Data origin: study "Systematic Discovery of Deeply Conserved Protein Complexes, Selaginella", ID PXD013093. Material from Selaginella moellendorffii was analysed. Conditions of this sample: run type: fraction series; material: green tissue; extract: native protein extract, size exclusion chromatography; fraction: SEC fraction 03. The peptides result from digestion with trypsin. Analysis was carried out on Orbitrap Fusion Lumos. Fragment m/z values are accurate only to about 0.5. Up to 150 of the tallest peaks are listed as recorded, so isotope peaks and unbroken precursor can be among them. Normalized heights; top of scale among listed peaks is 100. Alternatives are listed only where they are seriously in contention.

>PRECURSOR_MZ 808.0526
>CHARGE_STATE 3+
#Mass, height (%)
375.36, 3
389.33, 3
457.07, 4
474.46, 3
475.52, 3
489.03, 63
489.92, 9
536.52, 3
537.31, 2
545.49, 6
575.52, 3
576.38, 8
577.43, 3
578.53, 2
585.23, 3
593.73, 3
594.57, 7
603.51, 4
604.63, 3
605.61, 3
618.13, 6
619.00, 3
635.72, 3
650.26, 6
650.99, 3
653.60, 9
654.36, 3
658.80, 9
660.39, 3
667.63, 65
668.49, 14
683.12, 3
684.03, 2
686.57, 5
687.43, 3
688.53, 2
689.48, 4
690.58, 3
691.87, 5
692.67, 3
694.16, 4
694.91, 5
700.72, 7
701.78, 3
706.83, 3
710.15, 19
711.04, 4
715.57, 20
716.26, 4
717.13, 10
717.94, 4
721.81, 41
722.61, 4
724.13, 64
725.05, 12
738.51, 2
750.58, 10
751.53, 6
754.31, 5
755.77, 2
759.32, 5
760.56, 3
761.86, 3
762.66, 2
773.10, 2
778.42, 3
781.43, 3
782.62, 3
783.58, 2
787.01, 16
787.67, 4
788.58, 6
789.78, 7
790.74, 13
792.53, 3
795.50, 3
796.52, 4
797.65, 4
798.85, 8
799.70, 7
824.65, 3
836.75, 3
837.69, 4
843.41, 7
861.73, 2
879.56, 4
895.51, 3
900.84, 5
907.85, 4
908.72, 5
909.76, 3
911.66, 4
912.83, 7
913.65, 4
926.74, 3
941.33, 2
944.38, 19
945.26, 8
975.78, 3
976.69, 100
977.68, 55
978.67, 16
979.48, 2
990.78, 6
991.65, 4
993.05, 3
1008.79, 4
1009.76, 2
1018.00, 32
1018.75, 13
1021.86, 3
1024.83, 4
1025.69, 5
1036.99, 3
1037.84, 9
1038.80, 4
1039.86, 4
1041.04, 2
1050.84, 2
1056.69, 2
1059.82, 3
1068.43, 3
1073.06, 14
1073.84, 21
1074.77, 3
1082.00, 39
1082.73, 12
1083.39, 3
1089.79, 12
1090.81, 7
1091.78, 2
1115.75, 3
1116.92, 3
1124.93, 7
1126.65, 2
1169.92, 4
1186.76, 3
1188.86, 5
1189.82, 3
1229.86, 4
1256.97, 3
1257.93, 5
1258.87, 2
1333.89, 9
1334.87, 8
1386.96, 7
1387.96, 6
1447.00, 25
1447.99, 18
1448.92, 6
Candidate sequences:
1. FLQM(ox)SDDHPFVIPEM(ox)EVSLR 99%
Modifications: oxidation on M4 and oxidation on M15; Formula: C107H164N26O34S2; Matched intensity: 47%; Bonds covered: 13 of 19; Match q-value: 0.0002; Precursor neutral mass: 2421.136 Da; Order taken from the database: F1-L2, S5-D6, D7-H8, P9-F10, S18-R20
Fragment matches:
375.36,y3
474.46,y4
603.51,y5
750.58,y6
879.56,y7
976.69,y8
489.03,y8++
1089.79,y9
1188.86,y10
717.13,y12++
944.38,y16++
1082.00,y18++
721.81,y18+++
389.33,b3
536.52,b4
738.51,b6
1333.89,b11
667.63,b11++
1447.00,b12
724.13,b12++
751.53,y6 M+1
977.68,y8 M+1
1090.81,y9 M+1
1189.82,y10 M+1
1334.87,b11 M+1
1447.99,b12 M+1